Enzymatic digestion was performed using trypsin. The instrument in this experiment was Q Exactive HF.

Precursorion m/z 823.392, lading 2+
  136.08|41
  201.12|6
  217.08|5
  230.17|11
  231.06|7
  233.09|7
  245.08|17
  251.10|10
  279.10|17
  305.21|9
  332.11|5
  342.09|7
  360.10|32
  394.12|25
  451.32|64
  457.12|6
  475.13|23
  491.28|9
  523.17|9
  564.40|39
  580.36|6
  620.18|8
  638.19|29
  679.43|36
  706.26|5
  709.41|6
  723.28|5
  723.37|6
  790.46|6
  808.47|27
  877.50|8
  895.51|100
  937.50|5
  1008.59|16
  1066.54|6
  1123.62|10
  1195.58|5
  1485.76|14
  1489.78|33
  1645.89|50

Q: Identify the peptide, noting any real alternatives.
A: YDDEDISEDIK[TMTpro] [very high, 99%]

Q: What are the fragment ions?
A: y5+ = 895.51; y1+ = 451.32; imm Y = 136.08; y2+ = 564.40; y3+ = 679.43; internal DDE = 360.10; b5+ = 638.19; y4+ = 808.47; b3+ = 394.12; internal DDED = 475.13; internal DE = 245.08; b2+ = 279.10; y6+ = 1008.59; y7+ = 1123.62; a2+ = 251.10; tag ion = 305.21; b4+ = 523.17; b5-H2O+ = 620.18; y5-H2O+ = 877.50; internal DD = 231.06; internal DDE-H2O = 342.09; y4-H2O+ = 790.46; internal IS = 201.12; internal SED = 332.11; internal SE = 217.08

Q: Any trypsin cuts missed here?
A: The peptide contains none.

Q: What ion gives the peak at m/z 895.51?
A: m/z 895.51 is labelled y5+, which refers to the last 5 residues (SEDIK), charge 1+.